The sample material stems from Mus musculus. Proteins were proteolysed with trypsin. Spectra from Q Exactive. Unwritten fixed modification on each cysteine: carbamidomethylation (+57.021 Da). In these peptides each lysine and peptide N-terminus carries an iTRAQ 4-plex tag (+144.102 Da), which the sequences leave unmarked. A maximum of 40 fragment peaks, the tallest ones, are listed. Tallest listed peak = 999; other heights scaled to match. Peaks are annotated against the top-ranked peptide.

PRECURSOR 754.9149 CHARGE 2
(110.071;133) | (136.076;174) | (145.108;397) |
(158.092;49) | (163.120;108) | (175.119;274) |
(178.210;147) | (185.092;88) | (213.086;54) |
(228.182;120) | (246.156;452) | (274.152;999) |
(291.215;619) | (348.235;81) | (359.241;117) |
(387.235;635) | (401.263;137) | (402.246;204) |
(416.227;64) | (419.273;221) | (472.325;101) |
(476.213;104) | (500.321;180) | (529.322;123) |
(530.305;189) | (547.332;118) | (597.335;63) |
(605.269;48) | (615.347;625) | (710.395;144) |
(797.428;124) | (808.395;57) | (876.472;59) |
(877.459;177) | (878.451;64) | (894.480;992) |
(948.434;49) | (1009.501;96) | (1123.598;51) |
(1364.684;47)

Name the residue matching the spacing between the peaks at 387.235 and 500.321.
Gap: 113.086 | Match: leucine or isoleucine (L/I) | Residue mass: 113.084

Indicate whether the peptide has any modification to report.
Nope.

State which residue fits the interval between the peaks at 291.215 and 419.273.
The gap is 128.058, which matches glutamine (Q), residue mass 128.059.

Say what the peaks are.
274.152  b1
894.480  y6
387.235  b2
615.347  b4
291.215  y1
246.156  a1
145.108  intact tag
419.273  y2
402.246  y2-17
530.305  y3-17
500.321  b3
877.459  y6-17
136.076  immonium Y
710.395  y4
401.263  y2-18
797.428  y5
529.322  y3-18
547.332  y3
359.241  a2
476.213  internal PSYQ
472.325  a3
1009.501  y7
185.092  internal PS
597.335  b4-18
876.472  y6-18
213.086  internal DP

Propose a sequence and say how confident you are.
EILDPSYQQK, firm